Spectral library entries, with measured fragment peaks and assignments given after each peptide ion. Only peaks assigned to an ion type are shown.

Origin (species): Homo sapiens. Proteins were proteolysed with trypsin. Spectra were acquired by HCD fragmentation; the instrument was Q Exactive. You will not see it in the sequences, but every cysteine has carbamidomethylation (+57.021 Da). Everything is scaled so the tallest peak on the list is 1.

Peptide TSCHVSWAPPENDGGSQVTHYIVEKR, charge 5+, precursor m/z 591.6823
101.07 0.106 "immonium Q"
102.05 0.120 "immonium E"
110.07 0.341 "immonium H"
159.09 0.299 "immonium W"
175.12 0.664 "y(1)"
195.11 0.158 "internal PP"
199.11 0.184 "internal PE-CO"
227.10 0.202 "internal PE"
230.08 0.104 "internal ND"
237.13 0.076 "internal HV"
239.11 0.090 "internal TH"
303.21 0.556 "y(2)"
324.15 0.342 "internal PPE"
341.14 0.085 "internal PEN"
429.68 0.094 "b(7)++"
432.26 0.179 "y(3)"
438.20 0.184 "internal PPEN"
456.20 0.225 "b(8)-H2O++"
465.20 0.343 "b(8)++"
472.77 0.283 "y(7)++"
484.20 0.086 "internal SCHV"
486.17 0.206 "b(4)"
504.72 0.188 "b(9)-H2O++"
513.73 0.161 "b(9)++"
523.29 0.514 "y(8)++"
531.32 0.305 "y(4)"
553.22 0.251 "internal PPEND"
572.82 0.375 "y(9)++"
585.24 0.248 "b(5)"
627.85 0.099 "y(10)-H2O++"
628.34 0.303 "y(10)-NH3++"
636.85 0.202 "y(10)++"
643.65 0.383 "y(17)+++"
644.41 0.364 "y(5)"
654.26 0.121 "b(6)-H2O"
672.28 0.224 "b(6)"
676.00 0.856 "y(18)+++"
680.37 0.264 "y(11)++"
708.88 0.430 "y(12)++"
737.39 0.677 "y(13)++"
741.31 0.101 "b(13)++"
794.91 0.387 "y(14)++"
807.47 0.620 "y(6)"
840.34 0.163 "b(7)-H2O"
842.92 0.109 "y(15)-H2O++"
851.93 0.446 "y(15)++"
858.35 0.260 "b(7)"
901.40 0.125 "a(8)"
907.94 0.084 "y(16)-NH3++"
911.38 0.338 "b(8)-H2O"
916.44 0.147 "y(16)++"
929.39 1.000 "b(8)"
944.53 0.380 "y(7)"
964.97 0.082 "y(17)++"
1045.58 0.417 "y(8)"
1144.64 0.179 "y(9)"
Confidence in the match: 0.99

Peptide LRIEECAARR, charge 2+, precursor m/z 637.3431
102.05 0.017 "immonium E"
112.09 0.024 "immonium R-NH3"
157.11 0.019 "y(1)-H2O"
158.09 0.016 "y(1)-NH3"
175.12 0.824 "y(1)"
253.17 0.097 "b(2)-NH3"
270.19 0.047 "b(2)"
502.75 0.015 "y(8)++"
512.32 0.076 "b(4)"
550.28 0.097 "b(9)++"
628.34 0.345 "parent-H2O++"
628.83 1.000 "parent-NH3++"
633.33 0.022 "y(5)"
641.36 0.066 "b(5)"
762.36 0.025 "y(6)"
872.42 0.038 "b(7)"
943.46 0.067 "b(8)"
987.46 0.039 "y(8)-NH3"
1004.50 0.043 "y(8)"
1082.54 0.055 "b(9)-NH3"
1099.57 0.363 "b(9)"
Confidence in the match: 0.95

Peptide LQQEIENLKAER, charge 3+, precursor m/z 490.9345
101.07 0.213 "immonium Q"
102.06 0.231 "immonium E"
112.09 0.054 "immonium R-NH3"
158.09 0.033 "y(1)-NH3"
175.12 0.579 "y(1)"
200.14 0.064 "internal KA"
214.15 0.090 "a(2)"
215.14 0.262 "internal EI-CO"
225.12 0.337 "b(2)-NH3"
226.08 0.032 "internal EN-H2O"
228.13 0.033 "internal NL"
230.11 0.151 "internal QE-CO"
240.10 0.444 "internal QE-H2O"
242.15 0.477 "b(2)"
243.13 0.201 "internal EI"
244.09 0.074 "internal EN"
257.12 0.062 "internal QQ"
258.11 0.226 "internal QE"
304.16 0.147 "y(2)"
353.18 0.078 "b(3)-NH3"
357.17 0.096 "internal IEN"
357.20 0.033 "y(6)-NH3++"
365.71 0.267 "y(6)++"
371.19 0.076 "internal QEI"
375.20 0.726 "y(3)"
421.23 0.261 "y(7)-H2O++"
430.23 0.338 "y(7)++"
482.22 0.130 "b(4)-NH3"
486.78 0.396 "y(8)++"
503.29 0.742 "y(4)"
542.29 0.280 "y(9)-H2O++"
551.30 0.294 "y(9)++"
606.32 0.842 "y(10)-H2O++"
606.82 1.000 "y(10)-NH3++"
615.33 0.131 "y(10)++"
616.38 0.406 "y(5)"
670.35 0.171 "y(11)-H2O++"
670.84 0.427 "y(11)-NH3++"
713.39 0.162 "y(6)-NH3"
730.42 0.698 "y(6)"
841.45 0.105 "y(7)-H2O"
842.43 0.199 "y(7)-NH3"
859.46 0.950 "y(7)"
955.52 0.064 "y(8)-NH3"
972.54 0.651 "y(8)"
1101.58 0.213 "y(9)"
Confidence in the match: 0.99